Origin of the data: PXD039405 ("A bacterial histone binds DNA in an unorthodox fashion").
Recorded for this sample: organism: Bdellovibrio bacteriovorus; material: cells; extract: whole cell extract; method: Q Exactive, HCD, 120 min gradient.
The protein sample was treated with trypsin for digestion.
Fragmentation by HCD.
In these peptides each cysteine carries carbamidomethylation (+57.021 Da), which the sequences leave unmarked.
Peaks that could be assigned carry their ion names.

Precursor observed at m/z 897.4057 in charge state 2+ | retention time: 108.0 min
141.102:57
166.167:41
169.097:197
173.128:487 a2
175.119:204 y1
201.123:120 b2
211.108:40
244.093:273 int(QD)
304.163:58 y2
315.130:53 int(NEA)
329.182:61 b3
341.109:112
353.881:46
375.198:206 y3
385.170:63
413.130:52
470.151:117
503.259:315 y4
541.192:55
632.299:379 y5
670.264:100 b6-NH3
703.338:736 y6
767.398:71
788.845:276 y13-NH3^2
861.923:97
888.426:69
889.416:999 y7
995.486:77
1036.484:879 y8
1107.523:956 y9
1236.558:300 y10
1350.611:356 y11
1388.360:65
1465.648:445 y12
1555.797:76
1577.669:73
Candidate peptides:
1) SIQDNEAFWAEQAER (0.99)
Molecular formula: C77H112N22O28
Precursor mass error: -2.7 ppm
Matched intensity: 85%
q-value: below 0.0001
Species: Bdellovibrio bacteriovorus
Measured neutral mass: 1792.797 Da
Order not fixed by the main ion series: S1-I2